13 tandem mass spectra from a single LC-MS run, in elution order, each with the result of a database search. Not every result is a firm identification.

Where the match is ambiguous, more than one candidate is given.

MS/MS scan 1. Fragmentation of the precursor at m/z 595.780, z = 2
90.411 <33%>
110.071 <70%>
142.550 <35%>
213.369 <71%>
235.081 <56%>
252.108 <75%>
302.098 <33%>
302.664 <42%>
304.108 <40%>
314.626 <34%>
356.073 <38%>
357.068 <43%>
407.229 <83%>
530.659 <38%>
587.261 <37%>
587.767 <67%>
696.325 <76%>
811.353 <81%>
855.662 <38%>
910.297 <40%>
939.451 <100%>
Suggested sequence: NHKDYNTE[+14.0157]R
Confidence: less likely
Explained peaks: 939.45 (y7+); 811.35 (y6+); 696.33 (y5+); 252.11 (b2+); 110.07 (Imm-H); 235.08 (b2-NH3+); 587.26 (precursor-NH3++)

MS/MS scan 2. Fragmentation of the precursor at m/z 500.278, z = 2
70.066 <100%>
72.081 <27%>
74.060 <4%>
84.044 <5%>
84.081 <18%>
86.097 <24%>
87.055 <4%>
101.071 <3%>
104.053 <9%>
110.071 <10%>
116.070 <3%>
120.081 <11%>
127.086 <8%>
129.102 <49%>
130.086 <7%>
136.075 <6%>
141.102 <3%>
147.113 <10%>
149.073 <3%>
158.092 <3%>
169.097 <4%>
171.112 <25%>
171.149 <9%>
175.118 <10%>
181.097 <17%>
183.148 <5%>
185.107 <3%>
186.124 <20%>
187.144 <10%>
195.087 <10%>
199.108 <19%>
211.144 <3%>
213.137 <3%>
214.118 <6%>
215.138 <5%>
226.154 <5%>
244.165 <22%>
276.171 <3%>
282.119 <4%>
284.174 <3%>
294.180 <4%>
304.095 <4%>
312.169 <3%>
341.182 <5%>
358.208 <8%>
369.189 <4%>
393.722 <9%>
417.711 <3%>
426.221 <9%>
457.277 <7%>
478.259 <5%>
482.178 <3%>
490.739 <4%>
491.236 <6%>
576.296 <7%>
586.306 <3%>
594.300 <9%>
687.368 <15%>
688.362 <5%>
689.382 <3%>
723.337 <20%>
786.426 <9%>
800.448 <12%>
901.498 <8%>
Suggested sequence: PTLTEVNPK via the M+1 peak
Confidence: almost certain
Explained peaks: 70.07 (Imm-P); 129.10 (y1-H2O+); 72.08 (Imm-V); 171.11 (a2+); 86.10 (Imm-L/I); 244.17 (y2+); 186.12 (int. VN-CO); 199.11 (b2+); 84.08 (Imm-K-NH3); 181.10 (b2-H2O+); 687.37 (y6+); 800.45 (y7+); 147.11 (y1+); 187.14 (int. TL-CO); 358.21 (y3+); 901.50 (y8+); 457.28 (y4+); 130.09 (y1-NH3+); 214.12 (int. VN); 226.15 (y2-H2O+); 84.04 (Imm-E-H2O); 341.18 (y3-NH3+); 215.14 (int. TL); 74.06 (Imm-T); 294.18 (b3-H2O+); 87.06 (Imm-N)

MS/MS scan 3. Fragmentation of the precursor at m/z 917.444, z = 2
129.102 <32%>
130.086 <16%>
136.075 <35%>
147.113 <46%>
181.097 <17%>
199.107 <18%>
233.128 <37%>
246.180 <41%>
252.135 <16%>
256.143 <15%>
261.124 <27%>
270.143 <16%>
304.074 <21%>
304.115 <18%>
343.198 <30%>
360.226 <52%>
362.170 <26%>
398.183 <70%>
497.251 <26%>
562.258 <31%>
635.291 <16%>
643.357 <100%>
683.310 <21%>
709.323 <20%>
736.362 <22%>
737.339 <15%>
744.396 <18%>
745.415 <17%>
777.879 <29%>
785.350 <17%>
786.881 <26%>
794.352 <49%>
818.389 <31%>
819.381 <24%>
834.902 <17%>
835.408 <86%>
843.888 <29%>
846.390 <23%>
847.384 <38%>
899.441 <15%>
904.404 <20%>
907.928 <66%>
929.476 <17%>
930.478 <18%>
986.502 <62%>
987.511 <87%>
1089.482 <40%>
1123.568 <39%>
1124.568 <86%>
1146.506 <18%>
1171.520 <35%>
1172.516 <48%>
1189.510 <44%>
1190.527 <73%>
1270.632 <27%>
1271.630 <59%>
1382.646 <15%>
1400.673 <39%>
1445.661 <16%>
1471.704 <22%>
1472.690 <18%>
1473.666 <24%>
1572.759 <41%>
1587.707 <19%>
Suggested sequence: YPTAEFHGGQTPWNVK via the M+2 peak
Confidence: almost certain
Explained peaks: 643.36 (y5+); 987.51 (y9+ 13C); 1124.57 (y10+ 13C); 835.41 (y15++ 13C); 398.18 (int. PWN); 907.93 (precursor-NH3++); 986.50 (y9+); 1271.63 (y11+ 13C); 360.23 (y3+); 1172.52 (b11-NH3+); 147.11 (y1+); 1189.51 (b11+); 246.18 (y2+); 1123.57 (y10+); 233.13 (a2+); 136.08 (Imm-Y); 1171.52 (b11-H2O+); 129.10 (y1-H2O+); 562.26 (b5+); 818.39 (a7+); 343.20 (y3-NH3+); 777.88 (y14-NH3++); 1270.63 (y11+); 261.12 (b2+); 497.25 (int. PWNV); 362.17 (b3+); 846.39 (b7+); 683.31 (int. PTAEFH); 709.32 (b6+); 744.40 (y6+); 930.48 (y8+ 13C); 199.11 (int. PT); 785.35 (b14-NH3++); 929.48 (y8+); 181.10 (int. PT-H2O); 834.90 (y15++); 635.29 (b12-NH3++); 270.14 (int. PTA); 252.14 (int. PTA-H2O); 130.09 (y1-NH3+); 1382.65 (y12-NH3+)

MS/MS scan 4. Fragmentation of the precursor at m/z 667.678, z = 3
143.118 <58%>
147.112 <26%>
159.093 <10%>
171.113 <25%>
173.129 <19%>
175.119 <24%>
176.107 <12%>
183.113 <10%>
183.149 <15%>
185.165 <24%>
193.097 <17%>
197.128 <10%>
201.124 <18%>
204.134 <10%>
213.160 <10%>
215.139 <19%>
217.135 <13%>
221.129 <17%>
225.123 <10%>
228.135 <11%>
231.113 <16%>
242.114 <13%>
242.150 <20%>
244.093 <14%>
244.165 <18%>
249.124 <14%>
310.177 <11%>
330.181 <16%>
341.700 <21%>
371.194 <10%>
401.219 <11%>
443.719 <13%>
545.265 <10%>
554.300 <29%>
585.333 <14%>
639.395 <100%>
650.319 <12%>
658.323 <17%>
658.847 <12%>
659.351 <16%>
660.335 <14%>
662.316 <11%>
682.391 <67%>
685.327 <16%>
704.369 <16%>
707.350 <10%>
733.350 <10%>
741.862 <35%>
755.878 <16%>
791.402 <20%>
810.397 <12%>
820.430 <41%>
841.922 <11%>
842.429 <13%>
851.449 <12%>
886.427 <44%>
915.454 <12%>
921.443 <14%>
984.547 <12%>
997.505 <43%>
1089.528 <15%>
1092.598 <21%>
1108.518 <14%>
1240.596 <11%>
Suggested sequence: GIFTVLENEPNKSFNYK via the M+1 peak
Confidence: almost certain
Explained peaks: 143.12 (a2+); 997.51 (y8+); 741.86 (y12++); 147.11 (y1+); 171.11 (b2+); 791.40 (y13++); 658.32 (y5+); 685.33 (y11++); 842.43 (y14++ 13C); 915.45 (y15++); 310.18 (y2+); 401.22 (b4-H2O+); 1240.60 (y10+); 841.92 (y14++); 733.35 (y12-NH3++)

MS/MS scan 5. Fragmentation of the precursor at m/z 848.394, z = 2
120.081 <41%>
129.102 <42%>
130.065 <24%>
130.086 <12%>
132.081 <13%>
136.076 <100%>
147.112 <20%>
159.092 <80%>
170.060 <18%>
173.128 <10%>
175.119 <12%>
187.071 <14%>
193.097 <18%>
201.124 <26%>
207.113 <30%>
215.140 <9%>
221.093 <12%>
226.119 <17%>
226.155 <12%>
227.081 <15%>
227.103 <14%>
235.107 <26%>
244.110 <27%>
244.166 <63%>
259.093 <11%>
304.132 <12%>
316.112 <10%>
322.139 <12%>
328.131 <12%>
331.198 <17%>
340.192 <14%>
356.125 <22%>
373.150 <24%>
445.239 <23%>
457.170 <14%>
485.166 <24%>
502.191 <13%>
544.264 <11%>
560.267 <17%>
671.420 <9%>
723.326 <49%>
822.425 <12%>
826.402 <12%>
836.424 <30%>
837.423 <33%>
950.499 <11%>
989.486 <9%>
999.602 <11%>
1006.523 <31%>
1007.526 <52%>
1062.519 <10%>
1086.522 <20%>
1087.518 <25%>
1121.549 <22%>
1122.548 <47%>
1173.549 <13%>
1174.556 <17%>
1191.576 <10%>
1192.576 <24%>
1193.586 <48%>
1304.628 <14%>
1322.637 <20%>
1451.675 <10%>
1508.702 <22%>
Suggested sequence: WGEEADGLIYDNSPK via the M+2 peak
Confidence: almost certain
Explained peaks: 136.08 (Imm-Y); 159.09 (Imm-W); 244.17 (y2+); 1007.53 (y9+ 13C); 723.33 (y6+); 1193.59 (y11+ 13C); 1122.55 (y10+ 13C); 129.10 (y1-H2O+); 837.42 (y7+ 13C); 1006.52 (y9+); 836.42 (y7+); 244.11 (b2+); 373.15 (b3+); 1192.58 (y11+); 445.24 (y4+); 1121.55 (y10+); 147.11 (y1+); 1174.56 (y11-H2O+); 331.20 (y3+); 560.27 (y5+); 502.19 (b4+); 130.09 (y1-NH3+); 226.16 (y2-H2O+); 316.11 (int. GEE); 989.49 (y9-NH3+)

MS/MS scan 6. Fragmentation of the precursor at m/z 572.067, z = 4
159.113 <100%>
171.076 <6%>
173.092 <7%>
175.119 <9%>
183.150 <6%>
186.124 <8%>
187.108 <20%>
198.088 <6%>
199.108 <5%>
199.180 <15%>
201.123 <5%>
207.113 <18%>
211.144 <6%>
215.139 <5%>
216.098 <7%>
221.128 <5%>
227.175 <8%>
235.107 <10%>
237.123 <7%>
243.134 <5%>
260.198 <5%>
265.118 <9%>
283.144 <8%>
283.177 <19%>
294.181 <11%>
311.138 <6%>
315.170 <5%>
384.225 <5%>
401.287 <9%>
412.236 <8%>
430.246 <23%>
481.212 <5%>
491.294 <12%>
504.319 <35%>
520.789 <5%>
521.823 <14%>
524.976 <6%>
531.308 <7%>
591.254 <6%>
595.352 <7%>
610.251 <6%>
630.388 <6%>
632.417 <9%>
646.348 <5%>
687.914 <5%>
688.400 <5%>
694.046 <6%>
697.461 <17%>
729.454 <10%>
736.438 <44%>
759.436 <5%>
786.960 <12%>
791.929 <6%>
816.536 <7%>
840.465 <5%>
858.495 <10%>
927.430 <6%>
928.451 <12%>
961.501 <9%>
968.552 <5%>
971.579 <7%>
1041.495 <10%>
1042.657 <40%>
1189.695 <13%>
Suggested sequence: SVQSFYTPGKFPEALKPIFK via the M+1 peak
Confidence: almost certain
Explained peaks: 159.11 (a2+); 736.44 (y13++); 504.32 (y4+); 430.25 (int. PGKF); 187.11 (b2+); 283.18 (int. PGK); 207.11 (int. SF-CO); 521.82 (y9++); 1189.70 (y10+); 786.96 (y14++); 491.29 (y13+++); 294.18 (y2+); 235.11 (int. SF); 632.42 (y5+); 265.12 (int. YT); 283.14 (int. FY-CO); 186.12 (int. GK); 816.54 (y7+); 216.10 (int. QS); 237.12 (int. YT-CO); 595.35 (y10++); 211.14 (int. PI); 524.98 (y14+++); 198.09 (int. QS-H2O); 183.15 (int. PI-CO); 311.14 (int. FY); 687.91 (y12++); 315.17 (b3+); 199.11 (int. TP); 384.23 (int. TPGK)

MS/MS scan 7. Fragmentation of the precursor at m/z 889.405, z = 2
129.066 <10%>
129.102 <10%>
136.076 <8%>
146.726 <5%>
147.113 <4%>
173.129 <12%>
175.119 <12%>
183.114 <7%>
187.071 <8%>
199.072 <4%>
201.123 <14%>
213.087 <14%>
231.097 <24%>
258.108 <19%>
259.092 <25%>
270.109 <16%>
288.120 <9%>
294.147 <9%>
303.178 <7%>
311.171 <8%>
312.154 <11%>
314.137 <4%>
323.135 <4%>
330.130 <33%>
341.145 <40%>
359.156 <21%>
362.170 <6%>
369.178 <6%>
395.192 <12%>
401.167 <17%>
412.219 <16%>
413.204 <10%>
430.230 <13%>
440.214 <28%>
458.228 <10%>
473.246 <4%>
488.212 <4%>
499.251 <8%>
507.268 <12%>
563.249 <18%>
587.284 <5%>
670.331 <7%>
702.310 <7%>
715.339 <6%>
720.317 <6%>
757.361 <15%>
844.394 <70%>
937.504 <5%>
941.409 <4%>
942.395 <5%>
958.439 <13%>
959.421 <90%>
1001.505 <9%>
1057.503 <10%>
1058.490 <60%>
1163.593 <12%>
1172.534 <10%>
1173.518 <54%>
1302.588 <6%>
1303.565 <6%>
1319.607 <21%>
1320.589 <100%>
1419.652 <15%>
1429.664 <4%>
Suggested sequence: AGETVFDVN[+0.9840]SSYGFQR
Confidence: almost certain
Explained peaks: 1320.59 (y11+); 959.42 (y8+); 844.39 (y7+); 1058.49 (y9+); 1173.52 (y10+); 341.15 (b4-H2O+); 330.13 (int. DVN[+0.9840]); 440.21 (b5-H2O+); 231.10 (int. ET); 359.16 (b4+); 258.11 (b3+); 270.11 (int. GET-H2O); 1419.65 (y12+); 757.36 (y6+); 201.12 (int. TV); 213.09 (int. ET-H2O); 430.23 (a5+); 173.13 (int. TV-CO); 175.12 (y1+); 507.27 (y4+); 458.23 (b5+); 129.07 (b2+); 288.12 (int. GET); 136.08 (Imm-Y); 187.07 (int. GE); 670.33 (y5+); 183.11 (int. TV-H2O); 303.18 (y2+); 702.31 (b7-H2O+); 362.17 (int. VFD); 720.32 (b7+); 1303.57 (y11-NH3+); 942.40 (y8-NH3+); 587.28 (b6-H2O+); 941.41 (y8-H2O+)

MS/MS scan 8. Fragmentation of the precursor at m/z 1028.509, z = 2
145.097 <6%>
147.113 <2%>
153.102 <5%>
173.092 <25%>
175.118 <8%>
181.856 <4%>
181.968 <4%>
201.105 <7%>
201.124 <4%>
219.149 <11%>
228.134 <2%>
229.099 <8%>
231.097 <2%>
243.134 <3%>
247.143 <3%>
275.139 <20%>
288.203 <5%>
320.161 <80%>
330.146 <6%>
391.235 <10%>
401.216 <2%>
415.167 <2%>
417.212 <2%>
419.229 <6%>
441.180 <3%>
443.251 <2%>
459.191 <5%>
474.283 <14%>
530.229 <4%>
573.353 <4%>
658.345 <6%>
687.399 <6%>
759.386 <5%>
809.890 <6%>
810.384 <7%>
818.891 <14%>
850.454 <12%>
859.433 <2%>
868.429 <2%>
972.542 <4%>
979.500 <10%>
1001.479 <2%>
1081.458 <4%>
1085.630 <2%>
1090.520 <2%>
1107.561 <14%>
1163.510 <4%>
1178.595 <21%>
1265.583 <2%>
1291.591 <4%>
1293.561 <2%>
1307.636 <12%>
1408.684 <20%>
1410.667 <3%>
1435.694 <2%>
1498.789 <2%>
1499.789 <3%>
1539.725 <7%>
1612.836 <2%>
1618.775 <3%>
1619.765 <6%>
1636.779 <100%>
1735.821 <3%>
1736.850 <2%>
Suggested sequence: TAFVPMTQ[+0.9840]AQEYNVWLR via the M+1 peak
Confidence: highly likely
Explained peaks: 1636.78 (y13+); 320.16 (b3+); 173.09 (b2+); 1178.60 (y9+); 1408.68 (y11+); 1107.56 (y8+); 818.89 (y13++); 474.28 (y3+); 850.45 (y6+); 1307.64 (y10+); 219.15 (int. FV-CO); 391.24 (a4+); 979.50 (y7+); 229.10 (int. PM); 175.12 (y1+); 201.11 (int. PM-CO); 810.38 (y13-NH3++); 1539.73 (y12+); 687.40 (y5+); 330.15 (int. PMT); 809.89 (y13-H2O++); 419.23 (b4+); 145.10 (a2+); 1619.77 (y13-NH3+); 459.19 (int. PMTQ[+0.9840]); 288.20 (y2+); 573.35 (y4+); 530.23 (int. PMTQ[+0.9840]A); 247.14 (int. FV); 1618.78 (y13-H2O+); 401.22 (b4-H2O+); 868.43 (y14++); 231.10 (int. TQ[+0.9840])

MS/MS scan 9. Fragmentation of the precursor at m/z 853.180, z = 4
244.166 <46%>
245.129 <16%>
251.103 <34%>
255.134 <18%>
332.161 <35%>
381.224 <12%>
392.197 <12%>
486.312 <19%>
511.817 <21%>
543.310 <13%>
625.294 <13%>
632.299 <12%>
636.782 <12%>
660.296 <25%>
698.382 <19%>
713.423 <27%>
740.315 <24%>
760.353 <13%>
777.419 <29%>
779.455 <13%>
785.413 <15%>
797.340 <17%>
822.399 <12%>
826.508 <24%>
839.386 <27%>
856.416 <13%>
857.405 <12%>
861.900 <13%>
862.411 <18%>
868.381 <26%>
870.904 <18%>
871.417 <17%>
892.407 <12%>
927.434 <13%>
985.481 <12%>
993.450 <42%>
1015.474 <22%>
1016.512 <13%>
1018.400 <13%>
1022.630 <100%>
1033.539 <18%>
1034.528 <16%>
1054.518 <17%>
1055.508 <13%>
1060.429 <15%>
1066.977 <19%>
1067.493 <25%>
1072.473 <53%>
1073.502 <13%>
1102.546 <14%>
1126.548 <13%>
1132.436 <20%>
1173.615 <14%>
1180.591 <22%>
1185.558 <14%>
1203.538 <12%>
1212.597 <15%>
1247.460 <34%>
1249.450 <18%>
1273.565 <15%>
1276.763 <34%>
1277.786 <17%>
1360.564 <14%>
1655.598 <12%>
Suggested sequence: no reliable match

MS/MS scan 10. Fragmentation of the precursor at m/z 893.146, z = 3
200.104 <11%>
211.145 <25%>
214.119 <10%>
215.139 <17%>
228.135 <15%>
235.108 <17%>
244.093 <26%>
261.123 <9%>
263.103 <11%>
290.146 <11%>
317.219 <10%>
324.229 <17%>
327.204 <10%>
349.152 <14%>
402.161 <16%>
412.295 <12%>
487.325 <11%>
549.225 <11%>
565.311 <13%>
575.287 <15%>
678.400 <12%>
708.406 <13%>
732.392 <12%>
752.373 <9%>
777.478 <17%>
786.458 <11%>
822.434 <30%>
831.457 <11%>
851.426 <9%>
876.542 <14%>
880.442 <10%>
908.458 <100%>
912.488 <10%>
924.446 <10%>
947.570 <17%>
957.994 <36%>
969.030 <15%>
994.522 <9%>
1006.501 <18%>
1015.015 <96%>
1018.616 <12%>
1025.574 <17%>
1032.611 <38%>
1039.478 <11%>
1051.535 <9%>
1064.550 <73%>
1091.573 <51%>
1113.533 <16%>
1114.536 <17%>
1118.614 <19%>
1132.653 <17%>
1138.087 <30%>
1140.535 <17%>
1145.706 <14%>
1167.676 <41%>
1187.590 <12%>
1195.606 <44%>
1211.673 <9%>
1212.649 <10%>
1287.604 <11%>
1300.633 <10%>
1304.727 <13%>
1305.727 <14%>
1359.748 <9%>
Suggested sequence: AQYNEILGLAENNLNAAVVLAVGYR via the M+2 peak
Confidence: highly likely
Explained peaks: 1132.65 (y11+); 947.57 (y9+); 876.54 (y8+); 565.31 (y5+); 678.40 (y6+); 1018.62 (y10+); 200.10 (b2+)

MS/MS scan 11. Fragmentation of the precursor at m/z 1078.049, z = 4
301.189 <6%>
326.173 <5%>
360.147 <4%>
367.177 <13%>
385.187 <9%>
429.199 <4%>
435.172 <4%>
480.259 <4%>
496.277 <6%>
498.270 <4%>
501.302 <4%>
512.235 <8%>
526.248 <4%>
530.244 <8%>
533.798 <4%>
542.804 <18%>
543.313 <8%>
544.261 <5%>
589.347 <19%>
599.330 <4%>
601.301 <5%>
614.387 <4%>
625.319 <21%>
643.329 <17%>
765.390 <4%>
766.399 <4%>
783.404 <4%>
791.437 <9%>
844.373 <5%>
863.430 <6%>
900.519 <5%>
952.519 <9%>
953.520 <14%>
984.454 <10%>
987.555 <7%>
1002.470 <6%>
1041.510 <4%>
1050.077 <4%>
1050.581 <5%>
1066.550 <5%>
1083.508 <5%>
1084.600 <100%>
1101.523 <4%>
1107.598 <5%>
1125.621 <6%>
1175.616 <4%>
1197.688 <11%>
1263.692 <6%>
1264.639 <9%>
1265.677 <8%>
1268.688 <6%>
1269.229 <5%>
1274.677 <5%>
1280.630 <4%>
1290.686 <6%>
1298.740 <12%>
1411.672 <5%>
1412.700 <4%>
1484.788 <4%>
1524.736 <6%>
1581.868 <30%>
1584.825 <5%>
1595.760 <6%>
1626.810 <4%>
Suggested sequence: AVEETLPDFLQNEGTVYFLAWTTTPWTLPSNTALTVGPK via the M+1 peak
Confidence: more likely than not
Next best: AVEETLPDFLQN[+0.9840]EGTVYFLAWTTTPWTLPSNTALTVGPK [less likely]
Either deamidation, or the instrument picked a heavier isotope.
Explained peaks for the first candidate: 1084.60 (y11+); 1581.87 (y15+); 625.32 (b6-H2O+); 542.80 (y11++); 643.33 (b6+); 367.18 (int. TPW-H2O); 1298.74 (y13+); 1197.69 (y12+); 984.45 (b9-H2O+); 385.19 (int. TPW); 791.44 (y15++); 512.24 (b5-H2O+); 530.24 (b5+); 987.56 (y10+); 301.19 (y3+); 1002.47 (b9+); 900.52 (y9+); 326.17 (int. LPD); 601.30 (int. PDFLQ); 1274.68 (y23-NH3++); 501.30 (y5+); 498.27 (int. PWTL); 429.20 (b4+); 1484.79 (y14+); 614.39 (y6+); 533.80 (y11-H2O++)

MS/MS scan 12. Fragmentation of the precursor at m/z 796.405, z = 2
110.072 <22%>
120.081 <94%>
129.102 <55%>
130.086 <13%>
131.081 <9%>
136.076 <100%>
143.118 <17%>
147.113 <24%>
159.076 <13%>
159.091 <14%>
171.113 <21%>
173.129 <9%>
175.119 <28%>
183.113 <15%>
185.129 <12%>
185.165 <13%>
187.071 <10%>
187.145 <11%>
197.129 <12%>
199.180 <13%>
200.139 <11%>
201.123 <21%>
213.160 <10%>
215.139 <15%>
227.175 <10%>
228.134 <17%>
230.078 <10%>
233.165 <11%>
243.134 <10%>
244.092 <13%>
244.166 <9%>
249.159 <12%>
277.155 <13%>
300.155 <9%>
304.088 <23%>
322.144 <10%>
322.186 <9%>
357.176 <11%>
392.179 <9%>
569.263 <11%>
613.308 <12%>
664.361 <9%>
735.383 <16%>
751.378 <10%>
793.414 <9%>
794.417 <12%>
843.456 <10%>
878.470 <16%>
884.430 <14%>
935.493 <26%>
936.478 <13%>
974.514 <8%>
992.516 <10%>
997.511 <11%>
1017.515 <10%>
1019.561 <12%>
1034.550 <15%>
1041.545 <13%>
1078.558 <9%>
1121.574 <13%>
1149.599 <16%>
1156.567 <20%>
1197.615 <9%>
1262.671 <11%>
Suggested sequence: SAYIDYSMSVIVSR via the M+1 peak
Confidence: more likely than not
Explained peaks: 136.08 (Imm-Y); 175.12 (y1+); 1156.57 (y10+); 878.47 (y8+); 159.08 (b2+); 1041.55 (y9+); 322.14 (b3+); 131.08 (a2+)

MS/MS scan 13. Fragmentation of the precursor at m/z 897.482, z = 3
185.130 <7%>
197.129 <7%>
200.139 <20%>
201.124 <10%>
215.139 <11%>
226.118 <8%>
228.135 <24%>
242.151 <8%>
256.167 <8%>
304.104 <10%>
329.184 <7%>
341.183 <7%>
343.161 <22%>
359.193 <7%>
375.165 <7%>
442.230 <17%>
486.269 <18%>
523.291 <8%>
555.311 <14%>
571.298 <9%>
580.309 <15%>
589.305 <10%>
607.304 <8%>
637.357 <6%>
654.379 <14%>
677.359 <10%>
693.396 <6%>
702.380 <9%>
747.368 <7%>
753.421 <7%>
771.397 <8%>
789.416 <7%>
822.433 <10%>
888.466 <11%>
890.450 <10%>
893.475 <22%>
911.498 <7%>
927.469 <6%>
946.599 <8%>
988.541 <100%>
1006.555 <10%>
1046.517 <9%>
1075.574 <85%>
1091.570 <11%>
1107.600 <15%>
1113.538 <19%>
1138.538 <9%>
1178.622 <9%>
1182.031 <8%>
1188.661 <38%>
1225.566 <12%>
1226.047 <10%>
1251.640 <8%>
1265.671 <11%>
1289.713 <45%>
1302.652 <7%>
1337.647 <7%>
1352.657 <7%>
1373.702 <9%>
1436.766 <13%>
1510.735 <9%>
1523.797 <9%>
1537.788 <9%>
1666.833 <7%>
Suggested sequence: NIDVIVVGTGLAGGSASATLAELGYNVK via the M+1 peak
Confidence: almost certain
Explained peaks: 988.54 (y9-H2O+); 228.14 (b2+); 893.48 (y8+); 343.16 (b3+); 200.14 (a2+); 442.23 (b4+); 1107.60 (y10+); 580.31 (y5+); 555.31 (b5+); 654.38 (b6+); 1265.67 (y12+); 822.43 (y7+); 1006.56 (y9+); 1178.62 (y11+); 1537.79 (y16+); 242.15 (int. GLA); 523.29 (y4+); 256.17 (int. VVG); 329.18 (int. GTGL); 693.40 (y6+); 637.36 (b6-NH3+)

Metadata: This one is from Maribacter sp. MAR_2009_72. Recorded for this sample: strain: MAR_2009_72 (DSM 29384); material: cells; medium: HaHa_100V with 0.3 g/L casamino acids; treatment: galactose; dose: 2 g/L; time: harvest at OD600 0.25. Digestion was done with trypsin. Tandem mass spectra were obtained on Q Exactive HF by means of HCD fragmentation.